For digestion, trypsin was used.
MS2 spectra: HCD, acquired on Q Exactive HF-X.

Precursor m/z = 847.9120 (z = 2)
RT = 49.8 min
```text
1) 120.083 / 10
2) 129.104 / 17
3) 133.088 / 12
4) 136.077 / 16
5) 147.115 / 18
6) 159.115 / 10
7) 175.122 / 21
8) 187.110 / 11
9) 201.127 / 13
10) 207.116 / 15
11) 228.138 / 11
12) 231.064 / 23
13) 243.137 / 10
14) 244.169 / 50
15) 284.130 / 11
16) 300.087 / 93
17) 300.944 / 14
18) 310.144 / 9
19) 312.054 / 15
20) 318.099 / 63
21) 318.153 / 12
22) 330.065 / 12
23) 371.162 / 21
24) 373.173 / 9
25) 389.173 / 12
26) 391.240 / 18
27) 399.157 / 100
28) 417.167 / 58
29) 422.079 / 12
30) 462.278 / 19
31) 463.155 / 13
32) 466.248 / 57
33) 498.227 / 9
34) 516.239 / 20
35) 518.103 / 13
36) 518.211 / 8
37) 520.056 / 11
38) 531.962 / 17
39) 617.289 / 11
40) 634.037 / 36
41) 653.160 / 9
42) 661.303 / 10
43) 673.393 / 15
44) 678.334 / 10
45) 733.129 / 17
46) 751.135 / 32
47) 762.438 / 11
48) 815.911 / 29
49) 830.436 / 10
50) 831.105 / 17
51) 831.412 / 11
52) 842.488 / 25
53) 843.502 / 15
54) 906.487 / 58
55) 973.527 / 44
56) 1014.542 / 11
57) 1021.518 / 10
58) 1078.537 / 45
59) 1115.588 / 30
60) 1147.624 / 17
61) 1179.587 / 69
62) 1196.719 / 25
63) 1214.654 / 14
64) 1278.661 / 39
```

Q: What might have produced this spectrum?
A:
1. DDSVVTGDPM(ox)SIAFPK (prob. 99%)

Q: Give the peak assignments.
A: y1 +K = 147.12, y2 +P = 244.17, y3 +F = 391.24, y4 +A = 462.28, y8 = 906.49, y9 +D = 1021.52, y10 +G = 1078.54, y11 +T = 1179.59, y12 +V = 1278.66, b2 +DD = 231.06, b3 +S = 318.10, b4 +V = 417.17, b5 +V = 516.24, b6 +T = 617.29, y1-18 = 129.10, y8-64 = 842.49, y10-64 = 1014.54, y11-64 = 1115.59, y12-64 = 1214.65, b3-18 = 300.09, b4-18 = 399.16, b5-18 = 498.23, a4 = 389.17, precursor-64^2 = 815.91, internal SV-28 = 159.12, internal SV = 187.11, internal VT = 201.13, internal TGDP = 371.16, imm(F) = 120.08

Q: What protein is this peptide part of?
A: ABC transporter substrate-binding protein (CNY62_03430, A0A291KJL6, Brochothrix thermosphacta), residues 215 to 230 (shared; other genes: 1).